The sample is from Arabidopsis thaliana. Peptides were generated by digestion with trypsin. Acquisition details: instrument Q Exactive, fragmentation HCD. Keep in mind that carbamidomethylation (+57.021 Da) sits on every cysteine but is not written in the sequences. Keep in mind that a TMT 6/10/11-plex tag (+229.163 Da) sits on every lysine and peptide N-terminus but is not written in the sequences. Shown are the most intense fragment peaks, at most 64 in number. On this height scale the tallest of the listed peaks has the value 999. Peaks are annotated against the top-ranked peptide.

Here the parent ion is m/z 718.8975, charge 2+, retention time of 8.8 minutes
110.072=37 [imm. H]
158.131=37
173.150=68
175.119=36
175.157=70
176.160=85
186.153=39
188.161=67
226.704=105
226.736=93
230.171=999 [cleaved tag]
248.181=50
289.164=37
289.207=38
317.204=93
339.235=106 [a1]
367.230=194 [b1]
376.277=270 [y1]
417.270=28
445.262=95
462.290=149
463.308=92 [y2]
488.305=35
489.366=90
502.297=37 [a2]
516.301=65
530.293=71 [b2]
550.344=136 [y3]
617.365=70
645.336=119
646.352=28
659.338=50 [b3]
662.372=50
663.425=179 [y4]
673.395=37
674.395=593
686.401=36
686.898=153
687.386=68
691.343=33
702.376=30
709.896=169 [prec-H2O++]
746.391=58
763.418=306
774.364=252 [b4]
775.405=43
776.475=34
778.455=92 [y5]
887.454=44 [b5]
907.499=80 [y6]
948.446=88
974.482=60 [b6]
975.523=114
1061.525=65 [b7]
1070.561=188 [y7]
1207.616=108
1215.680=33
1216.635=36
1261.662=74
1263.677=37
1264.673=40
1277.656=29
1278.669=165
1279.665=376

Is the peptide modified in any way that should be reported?
The answer is no.

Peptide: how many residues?
Peptide length = 8 residues.

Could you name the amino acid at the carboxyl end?
Lysine, K.

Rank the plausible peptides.
HYEDLSSK
Probability correct: 99%
Other possibilities: none